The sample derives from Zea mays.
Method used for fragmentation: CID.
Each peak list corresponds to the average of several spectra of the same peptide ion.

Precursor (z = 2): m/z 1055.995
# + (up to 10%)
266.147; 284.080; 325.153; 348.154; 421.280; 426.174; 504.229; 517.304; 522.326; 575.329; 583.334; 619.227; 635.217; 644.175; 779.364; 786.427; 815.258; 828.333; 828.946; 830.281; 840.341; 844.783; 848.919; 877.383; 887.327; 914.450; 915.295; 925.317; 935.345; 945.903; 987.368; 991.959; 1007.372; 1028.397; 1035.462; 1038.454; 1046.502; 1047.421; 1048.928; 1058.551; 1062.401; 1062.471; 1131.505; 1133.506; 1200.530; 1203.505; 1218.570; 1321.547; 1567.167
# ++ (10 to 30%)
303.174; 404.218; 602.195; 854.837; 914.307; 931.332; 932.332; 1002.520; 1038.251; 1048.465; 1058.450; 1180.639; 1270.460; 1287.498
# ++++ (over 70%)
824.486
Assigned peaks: 303.174 is y3 +GAR, 404.218 is y4 +T, 517.304 is y5 +I, 824.486 is y8 +PPI, 1180.639 is y11 +PQM, 991.959 is y19(2+), 602.195 is b7, 830.281 is b9 +NN, 931.332 is b10 +T, 1028.397 is b11 +P, 1287.498 is b13 +QM, 914.307 is b10-17, 1270.460 is b13-17, 421.280 is PPII internal, 522.326 is PPIIT internal
Sequence: GADDGEGNNTPQMPPIITGAR
Estimated probability: 0.90
Molecular formula: C86H139N27O33S
Matched intensity: 43%
Order taken from the database: G1-A2, D3-G7, Q12-M13, P14-I16, G19-R21